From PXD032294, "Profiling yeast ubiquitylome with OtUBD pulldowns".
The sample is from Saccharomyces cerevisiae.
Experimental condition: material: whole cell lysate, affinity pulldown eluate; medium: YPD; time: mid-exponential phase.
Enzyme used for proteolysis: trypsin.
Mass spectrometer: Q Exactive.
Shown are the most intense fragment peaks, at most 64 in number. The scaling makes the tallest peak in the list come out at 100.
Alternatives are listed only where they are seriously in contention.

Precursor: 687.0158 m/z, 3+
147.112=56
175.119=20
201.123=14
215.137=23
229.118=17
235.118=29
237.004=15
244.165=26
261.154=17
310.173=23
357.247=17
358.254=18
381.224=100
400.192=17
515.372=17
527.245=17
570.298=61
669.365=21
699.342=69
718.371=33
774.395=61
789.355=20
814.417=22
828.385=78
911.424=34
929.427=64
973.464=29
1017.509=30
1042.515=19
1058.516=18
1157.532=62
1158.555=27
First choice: RAQVDEETLDKFM(+15.99)VPHK (99%)
PTMs: oxidation on M13
Theoretical neutral mass: 2058.0204 Da
Precursor error: +2.5 ppm
Source protein: Tryptophan--tRNA ligase, cytoplasmic (WRS1, Q12109)
Position in protein: 395-411
Species: Saccharomyces cerevisiae
Stretches of unproven order: R1-D5, F12-V14, P15-H16
Assigned peaks:
147.112=56 y1
175.119=20 n/a
201.123=14 internal LD-CO
215.137=23 internal TL
229.118=17 internal LD
235.118=29 internal PH
237.004=15 n/a
244.165=26 n/a
261.154=17 n/a
310.173=23 n/a
357.247=17 n/a
358.254=18 n/a
381.224=100 y3
400.192=17 n/a
515.372=17 n/a
527.245=17 n/a
570.298=61 b5
669.365=21 n/a
699.342=69 b6
718.371=33 n/a
774.395=61 y6
789.355=20 n/a
814.417=22 n/a
828.385=78 b7
911.424=34 b8-H2O
929.427=64 b8
973.464=29 n/a
1017.509=30 y8
1042.515=19 b9
1058.516=18 n/a
1157.532=62 b10
1158.555=27 n/a